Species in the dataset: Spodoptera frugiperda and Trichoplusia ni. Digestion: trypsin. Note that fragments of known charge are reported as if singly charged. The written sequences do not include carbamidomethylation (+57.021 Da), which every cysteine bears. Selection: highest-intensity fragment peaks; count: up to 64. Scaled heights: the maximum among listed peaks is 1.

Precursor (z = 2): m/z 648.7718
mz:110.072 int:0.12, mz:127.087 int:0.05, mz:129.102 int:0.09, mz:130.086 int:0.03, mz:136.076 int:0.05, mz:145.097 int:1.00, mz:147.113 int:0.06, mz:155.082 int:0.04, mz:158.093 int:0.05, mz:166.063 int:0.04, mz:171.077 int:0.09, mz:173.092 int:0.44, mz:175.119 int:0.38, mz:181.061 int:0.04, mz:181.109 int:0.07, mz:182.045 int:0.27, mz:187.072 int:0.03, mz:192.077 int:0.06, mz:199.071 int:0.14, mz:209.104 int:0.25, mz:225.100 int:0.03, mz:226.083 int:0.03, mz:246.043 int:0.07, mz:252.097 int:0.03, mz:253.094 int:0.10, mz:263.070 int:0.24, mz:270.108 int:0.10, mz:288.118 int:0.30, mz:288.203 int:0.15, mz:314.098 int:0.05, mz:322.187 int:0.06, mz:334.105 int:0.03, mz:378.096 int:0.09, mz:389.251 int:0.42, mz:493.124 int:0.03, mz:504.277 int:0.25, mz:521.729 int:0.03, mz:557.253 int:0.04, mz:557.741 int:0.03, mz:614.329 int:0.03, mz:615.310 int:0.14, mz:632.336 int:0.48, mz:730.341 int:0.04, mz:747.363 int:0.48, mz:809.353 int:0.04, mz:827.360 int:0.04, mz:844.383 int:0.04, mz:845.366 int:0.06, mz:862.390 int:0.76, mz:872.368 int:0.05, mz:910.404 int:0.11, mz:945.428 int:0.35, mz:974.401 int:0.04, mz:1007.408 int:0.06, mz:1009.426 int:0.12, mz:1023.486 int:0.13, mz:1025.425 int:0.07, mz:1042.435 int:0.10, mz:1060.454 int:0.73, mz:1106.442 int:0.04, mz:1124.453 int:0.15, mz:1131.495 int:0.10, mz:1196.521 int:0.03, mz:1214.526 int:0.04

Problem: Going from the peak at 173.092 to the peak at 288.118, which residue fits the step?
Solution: A difference of 115.026 is observed; it matches aspartate (D), residue mass 115.027.

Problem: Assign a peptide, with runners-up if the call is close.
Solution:
- TADM(ox)DDQDTLR: confident, 99%

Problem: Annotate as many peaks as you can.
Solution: 145.10: a2, 155.08: b2-H2O, 158.09: y1-NH3, 173.09: b2, 175.12: y1, 187.07: int(AD), 263.07: int(DM(ox)), 270.11: b3-H2O, 288.12: b3, 288.20: y2, 334.11: int(ADM(ox)), 378.10: int(DM(ox)D), 389.25: y3, 493.12: int(DM(ox)DD), 504.28: y4, 614.33: y5-H2O, 615.31: y5-NH3, 632.34: y5, 730.34: y6-NH3, 747.36: y6, 844.38: y7-H2O, 845.37: y7-NH3, 862.39: y7, 945.43: y8-CH4SO, 1009.43: y8, 1060.45: y9-CH4SO, 1106.44: y9-H2O, 1124.45: y9, 1131.50: y10-CH4SO

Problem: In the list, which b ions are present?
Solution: b2 and b3.